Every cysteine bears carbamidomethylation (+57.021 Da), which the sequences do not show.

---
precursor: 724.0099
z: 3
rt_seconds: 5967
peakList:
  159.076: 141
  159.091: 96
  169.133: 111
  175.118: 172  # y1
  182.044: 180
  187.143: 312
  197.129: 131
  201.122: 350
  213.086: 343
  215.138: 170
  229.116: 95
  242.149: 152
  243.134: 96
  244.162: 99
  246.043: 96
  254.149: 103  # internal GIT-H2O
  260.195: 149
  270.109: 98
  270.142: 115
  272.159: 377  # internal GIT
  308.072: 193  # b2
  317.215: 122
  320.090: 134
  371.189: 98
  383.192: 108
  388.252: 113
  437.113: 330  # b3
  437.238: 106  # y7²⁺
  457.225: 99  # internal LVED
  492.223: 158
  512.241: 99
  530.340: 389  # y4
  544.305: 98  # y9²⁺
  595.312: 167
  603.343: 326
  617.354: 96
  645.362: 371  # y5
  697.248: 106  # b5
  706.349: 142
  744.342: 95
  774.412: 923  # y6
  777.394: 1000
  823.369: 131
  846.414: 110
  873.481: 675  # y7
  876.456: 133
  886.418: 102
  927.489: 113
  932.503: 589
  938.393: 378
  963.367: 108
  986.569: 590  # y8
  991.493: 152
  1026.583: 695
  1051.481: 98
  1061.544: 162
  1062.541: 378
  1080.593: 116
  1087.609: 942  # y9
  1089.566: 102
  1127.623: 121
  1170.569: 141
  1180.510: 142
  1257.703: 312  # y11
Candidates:
  M[Oxidation]CEIM[Oxidation]SEGITLVEDINKR [confident, 99%]
Formula: C88H152N24O33S3
Explained intensity: 39%
Bond coverage: 11 of 17
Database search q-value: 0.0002
Precursor neutral mass: 2169.008 Da
Stretches of unproven order: M1-C2, I4-M5, S6-E7, G8-I9, I15-K17

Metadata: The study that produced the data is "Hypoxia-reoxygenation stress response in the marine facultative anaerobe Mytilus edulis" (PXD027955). The sample material stems from Mytilus edulis. The sample: material: digestive gland mitochondria; extract: phosphoprotein enrichment; treatment: hypoxia-reoxygenation (10 min anoxia, 15 min reoxygenation). Digest: trypsin. The mass spectrometer was Q Exactive.